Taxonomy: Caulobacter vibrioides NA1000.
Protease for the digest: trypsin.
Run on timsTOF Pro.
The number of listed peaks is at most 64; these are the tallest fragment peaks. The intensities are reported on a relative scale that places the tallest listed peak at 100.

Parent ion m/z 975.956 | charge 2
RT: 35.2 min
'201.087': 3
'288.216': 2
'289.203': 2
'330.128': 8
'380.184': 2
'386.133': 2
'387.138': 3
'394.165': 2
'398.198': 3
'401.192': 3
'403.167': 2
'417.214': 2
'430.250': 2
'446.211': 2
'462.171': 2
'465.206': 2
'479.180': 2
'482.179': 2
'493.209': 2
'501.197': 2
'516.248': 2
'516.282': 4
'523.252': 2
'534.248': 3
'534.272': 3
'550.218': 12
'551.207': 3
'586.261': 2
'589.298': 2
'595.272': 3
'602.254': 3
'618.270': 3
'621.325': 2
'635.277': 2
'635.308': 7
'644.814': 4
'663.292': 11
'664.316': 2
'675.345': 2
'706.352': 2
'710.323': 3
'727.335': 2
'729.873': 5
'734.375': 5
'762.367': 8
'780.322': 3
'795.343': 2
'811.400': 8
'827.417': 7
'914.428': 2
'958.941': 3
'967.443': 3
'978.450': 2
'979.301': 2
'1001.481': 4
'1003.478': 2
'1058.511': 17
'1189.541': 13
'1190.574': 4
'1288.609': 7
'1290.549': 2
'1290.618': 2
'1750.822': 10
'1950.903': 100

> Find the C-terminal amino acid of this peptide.
Arginine (R)

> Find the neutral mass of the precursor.
It is 1949.897 Da, since (m/z − 1.00728) × 2 gives that value.

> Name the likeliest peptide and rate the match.
AEEYGIVMGSSHAEAMLR (secure)

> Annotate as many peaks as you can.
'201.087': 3 [b2]
'288.216': 2 [?]
'289.203': 2 [?]
'330.128': 8 [b3]
'380.184': 2 [?]
'386.133': 2 [?]
'387.138': 3 [?]
'394.165': 2 [?]
'398.198': 3 [?]
'401.192': 3 [?]
'403.167': 2 [internal-AEAM]
'417.214': 2 [?]
'430.250': 2 [?]
'446.211': 2 [?]
'462.171': 2 [?]
'465.206': 2 [?]
'479.180': 2 [internal-EEYG]
'482.179': 2 [?]
'493.209': 2 [?]
'501.197': 2 [?]
'516.248': 2 [?]
'516.282': 4 [?]
'523.252': 2 [?]
'534.248': 3 [?]
'534.272': 3 [?]
'550.218': 12 [b5]
'551.207': 3 [?]
'586.261': 2 [y11-H2O++]
'589.298': 2 [?]
'595.272': 3 [y11++]
'602.254': 3 [?]
'618.270': 3 [?]
'621.325': 2 [?]
'635.277': 2 [?]
'635.308': 7 [?]
'644.814': 4 [y12++]
'663.292': 11 [b6]
'664.316': 2 [?]
'675.345': 2 [?]
'706.352': 2 [?]
'710.323': 3 [?]
'727.335': 2 [?]
'729.873': 5 [y14++]
'734.375': 5 [a7]
'762.367': 8 [b7]
'780.322': 3 [?]
'795.343': 2 [?]
'811.400': 8 [y15++]
'827.417': 7 [y7]
'914.428': 2 [?]
'958.941': 3 [?]
'967.443': 3 [precursor-NH3++]
'978.450': 2 [?]
'979.301': 2 [?]
'1001.481': 4 [y9]
'1003.478': 2 [?]
'1058.511': 17 [y10]
'1189.541': 13 [y11]
'1190.574': 4 [?]
'1288.609': 7 [y12]
'1290.549': 2 [?]
'1290.618': 2 [?]
'1750.822': 10 [y16]
'1950.903': 100 [precursor]

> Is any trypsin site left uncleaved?
No, none.

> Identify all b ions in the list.
b2, b3, b5, b6 and b7.